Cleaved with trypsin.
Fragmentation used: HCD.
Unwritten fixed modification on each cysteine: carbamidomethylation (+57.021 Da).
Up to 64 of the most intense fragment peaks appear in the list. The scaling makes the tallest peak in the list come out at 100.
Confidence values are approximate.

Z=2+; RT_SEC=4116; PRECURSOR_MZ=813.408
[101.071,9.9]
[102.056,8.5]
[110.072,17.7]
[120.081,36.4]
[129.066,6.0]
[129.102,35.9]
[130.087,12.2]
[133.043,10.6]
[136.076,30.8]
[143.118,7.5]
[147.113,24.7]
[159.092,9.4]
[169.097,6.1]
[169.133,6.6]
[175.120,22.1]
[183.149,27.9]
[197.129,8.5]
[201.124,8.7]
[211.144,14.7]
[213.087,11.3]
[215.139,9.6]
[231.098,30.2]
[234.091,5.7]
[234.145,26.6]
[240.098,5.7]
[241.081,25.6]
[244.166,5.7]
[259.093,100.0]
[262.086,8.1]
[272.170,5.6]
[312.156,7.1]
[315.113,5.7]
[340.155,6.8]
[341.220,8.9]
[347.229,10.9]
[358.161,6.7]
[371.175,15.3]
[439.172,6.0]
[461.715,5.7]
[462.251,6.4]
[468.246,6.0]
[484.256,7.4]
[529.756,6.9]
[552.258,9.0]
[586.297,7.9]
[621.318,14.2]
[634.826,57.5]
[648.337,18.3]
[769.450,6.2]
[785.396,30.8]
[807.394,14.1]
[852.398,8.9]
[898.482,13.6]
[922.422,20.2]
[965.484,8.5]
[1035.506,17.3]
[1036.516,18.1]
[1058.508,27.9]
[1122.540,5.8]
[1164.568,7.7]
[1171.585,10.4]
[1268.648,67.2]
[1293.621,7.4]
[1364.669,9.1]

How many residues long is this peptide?
Number of residues: 13.

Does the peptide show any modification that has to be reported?
None to report.

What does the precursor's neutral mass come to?
1624.801 Da, where the mass equals 2 times (m/z − 1.00728).

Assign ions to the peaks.
102.056,a1
110.072,immonium H
129.102,y1-H2O
130.087,y1-NH3
133.043,immonium C(cam)
147.113,y1
159.092,immonium W
169.133,internal VP-CO
183.149,internal PL-CO
197.129,internal VP
201.124,internal IS
211.144,internal PL
231.098,a2
234.145,y2
241.081,b2-H2O
259.093,b2
340.155,b3-H2O
347.229,y3
358.161,b3
371.175,internal PLC
439.172,internal HWD
462.251,y4
484.256,internal PLCI
529.756,y8 2+
552.258,internal IHWD
586.297,y9 2+
621.318,internal PLCIH
634.826,y10 2+
648.337,y5
785.396,y6
807.394,internal PLCIHW
898.482,y7
1058.508,y8
1171.585,y9
1268.648,y10

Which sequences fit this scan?
EEVPLCIHWDISK
Confidence in the match: 90%

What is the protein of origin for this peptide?
Acetyl-coenzyme A thioesterase (ACOT12, Q8WYK0), residues 335 to 347.